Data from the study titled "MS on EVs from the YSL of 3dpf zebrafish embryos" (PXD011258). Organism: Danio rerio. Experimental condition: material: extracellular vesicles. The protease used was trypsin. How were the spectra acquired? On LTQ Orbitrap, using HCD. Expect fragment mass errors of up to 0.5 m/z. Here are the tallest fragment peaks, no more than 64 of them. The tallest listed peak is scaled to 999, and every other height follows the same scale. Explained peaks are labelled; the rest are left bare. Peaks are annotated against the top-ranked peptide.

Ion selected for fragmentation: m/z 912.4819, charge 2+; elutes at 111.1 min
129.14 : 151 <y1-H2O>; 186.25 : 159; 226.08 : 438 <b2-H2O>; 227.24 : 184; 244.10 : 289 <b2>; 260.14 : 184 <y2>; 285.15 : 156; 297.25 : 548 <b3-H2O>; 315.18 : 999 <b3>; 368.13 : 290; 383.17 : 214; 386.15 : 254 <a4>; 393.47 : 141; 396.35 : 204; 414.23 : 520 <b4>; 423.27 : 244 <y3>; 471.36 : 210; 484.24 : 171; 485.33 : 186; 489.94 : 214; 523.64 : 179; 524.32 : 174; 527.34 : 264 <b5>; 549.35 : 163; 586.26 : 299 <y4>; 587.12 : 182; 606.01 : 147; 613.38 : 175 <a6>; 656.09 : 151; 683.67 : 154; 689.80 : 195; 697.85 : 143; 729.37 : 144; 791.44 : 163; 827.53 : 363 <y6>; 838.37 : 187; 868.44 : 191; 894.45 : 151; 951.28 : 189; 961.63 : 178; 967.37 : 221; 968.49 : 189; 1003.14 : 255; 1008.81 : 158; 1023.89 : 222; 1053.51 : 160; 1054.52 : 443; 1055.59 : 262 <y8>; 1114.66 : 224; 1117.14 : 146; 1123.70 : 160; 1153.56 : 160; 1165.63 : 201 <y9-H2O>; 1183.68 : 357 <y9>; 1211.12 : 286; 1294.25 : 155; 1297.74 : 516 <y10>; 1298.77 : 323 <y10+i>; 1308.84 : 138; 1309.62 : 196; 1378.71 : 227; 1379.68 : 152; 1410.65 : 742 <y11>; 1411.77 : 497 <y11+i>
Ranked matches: {"ENAVINQDILQYYLK": 0.99}
Formula: C83H130N20O26 | Calculated monoisotopic mass: 1822.9465 Da | Error: +1.5 ppm | Cleavages seen: 10 of 14 | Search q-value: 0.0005 | Measured neutral mass: 1822.949 Da